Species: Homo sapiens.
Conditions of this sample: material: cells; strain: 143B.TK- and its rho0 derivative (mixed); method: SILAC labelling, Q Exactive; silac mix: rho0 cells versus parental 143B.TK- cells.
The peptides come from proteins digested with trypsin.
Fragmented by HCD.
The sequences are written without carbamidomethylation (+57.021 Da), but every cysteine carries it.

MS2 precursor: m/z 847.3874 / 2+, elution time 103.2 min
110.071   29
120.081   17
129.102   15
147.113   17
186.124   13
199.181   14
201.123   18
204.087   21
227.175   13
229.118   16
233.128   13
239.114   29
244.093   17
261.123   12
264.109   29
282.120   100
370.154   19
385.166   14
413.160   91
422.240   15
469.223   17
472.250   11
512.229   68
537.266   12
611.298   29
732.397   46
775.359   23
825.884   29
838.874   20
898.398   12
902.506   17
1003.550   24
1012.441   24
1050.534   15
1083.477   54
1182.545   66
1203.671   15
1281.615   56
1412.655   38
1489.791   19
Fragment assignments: 110.071: Imm-H, 120.081: Imm-F, 129.102: y1-H2O, 147.113: y1, 264.109: b2-H2O, 282.120: b2, 385.166: a3, 413.160: b3, 422.240: y3, 512.229: b4, 537.266: y4, 611.298: b5, 775.359: y13++, 838.874: precursor-NH3++, 898.398: y7, 1012.441: y8, 1083.477: y9, 1182.545: y10, 1281.615: y11, 1412.655: y12
Sequences that fit:
1. [+43.0058]-THMVVANTMEDFQK	very high
Mods: carbamylation on the N-terminus
Calculated monoisotopic mass: 1692.7600 Da
Share of listed intensity explained: 66%
Cleavages seen: 10 of 13
Protein: Bifunctional glutamate/proline--tRNA ligase (EPRS1, P07814)
Position in protein: 1422-1435
Taxon: Homo sapiens
Observed mass: 1692.760 Da
Order not fixed by the main ion series: T8-E10, F12-Q13